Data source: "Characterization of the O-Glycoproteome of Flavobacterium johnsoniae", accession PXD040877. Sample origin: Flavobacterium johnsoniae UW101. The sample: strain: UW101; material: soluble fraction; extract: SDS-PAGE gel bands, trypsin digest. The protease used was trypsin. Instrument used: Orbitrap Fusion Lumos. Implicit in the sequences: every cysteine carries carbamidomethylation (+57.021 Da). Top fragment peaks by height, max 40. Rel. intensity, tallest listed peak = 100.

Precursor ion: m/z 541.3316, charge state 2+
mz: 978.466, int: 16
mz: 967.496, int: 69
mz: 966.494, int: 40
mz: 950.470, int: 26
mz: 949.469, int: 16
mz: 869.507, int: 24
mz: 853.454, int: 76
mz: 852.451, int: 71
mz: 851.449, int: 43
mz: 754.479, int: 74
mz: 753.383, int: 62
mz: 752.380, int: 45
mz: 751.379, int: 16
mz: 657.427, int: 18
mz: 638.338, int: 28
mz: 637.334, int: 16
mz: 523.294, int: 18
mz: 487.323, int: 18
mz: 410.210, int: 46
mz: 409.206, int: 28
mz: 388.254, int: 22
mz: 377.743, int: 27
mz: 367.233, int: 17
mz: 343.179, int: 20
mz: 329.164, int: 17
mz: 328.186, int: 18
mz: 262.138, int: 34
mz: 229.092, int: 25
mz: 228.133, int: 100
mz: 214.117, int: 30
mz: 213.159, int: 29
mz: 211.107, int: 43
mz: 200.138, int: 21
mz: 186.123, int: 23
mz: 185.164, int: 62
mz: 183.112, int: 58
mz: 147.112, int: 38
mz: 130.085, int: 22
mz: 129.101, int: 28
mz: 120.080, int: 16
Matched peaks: 147.112 = y1 +K | 388.254 = y3 +LQ | 487.323 = y4 +V | 657.427 = y6 +GI | 754.479 = y7 +P | 377.743 = y7(2+) | 869.507 = y8 +D | 213.159 = b2 +VL | 328.186 = b3 +D | 129.101 = y1-18 | 130.085 = y1-17 | 185.164 = a2 | 367.233 = internal PGIV
Peptide: VLDPGIVLQK - near certain
Chemical formula: C50H88N12O14
Calculated mass: 1080.6543 Da
Bonds covered: 6 of 9
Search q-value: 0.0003
From protein: Gylcosyl hydrolase 115 C-terminal domain-containing protein (Fjoh_3877, A5FD33)
Protein positions: 808-817
Species: Flavobacterium johnsoniae